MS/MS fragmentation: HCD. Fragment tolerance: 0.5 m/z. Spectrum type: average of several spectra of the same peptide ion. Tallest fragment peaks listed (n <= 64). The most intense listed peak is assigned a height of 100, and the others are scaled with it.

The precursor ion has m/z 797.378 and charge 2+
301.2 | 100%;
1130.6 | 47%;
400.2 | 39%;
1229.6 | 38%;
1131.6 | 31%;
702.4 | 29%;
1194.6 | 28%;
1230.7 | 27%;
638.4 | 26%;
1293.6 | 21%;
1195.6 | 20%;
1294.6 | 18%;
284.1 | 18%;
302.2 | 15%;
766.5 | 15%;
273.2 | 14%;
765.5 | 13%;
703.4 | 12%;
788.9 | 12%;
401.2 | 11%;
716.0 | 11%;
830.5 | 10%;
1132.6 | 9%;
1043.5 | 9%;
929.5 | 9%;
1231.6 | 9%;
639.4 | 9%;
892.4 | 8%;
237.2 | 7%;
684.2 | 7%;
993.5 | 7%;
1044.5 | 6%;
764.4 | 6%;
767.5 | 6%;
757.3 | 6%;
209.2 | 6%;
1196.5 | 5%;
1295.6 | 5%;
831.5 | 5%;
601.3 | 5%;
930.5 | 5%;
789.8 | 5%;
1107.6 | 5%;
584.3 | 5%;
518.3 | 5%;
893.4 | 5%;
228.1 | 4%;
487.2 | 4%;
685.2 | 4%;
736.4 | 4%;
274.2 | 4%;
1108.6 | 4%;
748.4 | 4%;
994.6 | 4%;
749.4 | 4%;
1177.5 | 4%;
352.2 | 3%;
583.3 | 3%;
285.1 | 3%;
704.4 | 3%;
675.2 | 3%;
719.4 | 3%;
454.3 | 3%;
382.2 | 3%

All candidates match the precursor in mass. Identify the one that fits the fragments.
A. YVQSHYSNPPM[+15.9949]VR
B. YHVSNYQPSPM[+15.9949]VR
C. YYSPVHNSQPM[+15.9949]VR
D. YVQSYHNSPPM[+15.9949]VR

Select B (YHVSNYQPSPM[+15.9949]VR).

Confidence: very high, 99%
Peak labels: a2 = 273.2; y2 = 274.2; b2-NH3 = 284.1; b2 = 301.2; b3-H2O = 382.2; b3 = 400.2; b3+i = 401.2; b4 = 487.2; y4 = 518.3; b5-H2O = 583.3; b5-NH3 = 584.3; b5 = 601.3; y11-H2O^2 = 638.4; y6 = 702.4; y6+i = 703.4; y12^2 = 716.0; a6 = 736.4; b6 = 764.4; y7 = 830.5; y7+i = 831.5; b7 = 892.4; b7+i = 893.4; y8 = 993.5; y8+i = 994.6; y9 = 1107.6; y9+i = 1108.6; y10-NH3 = 1177.5; y10 = 1194.6; y10+i = 1195.6; y11 = 1293.6; y11+i = 1294.6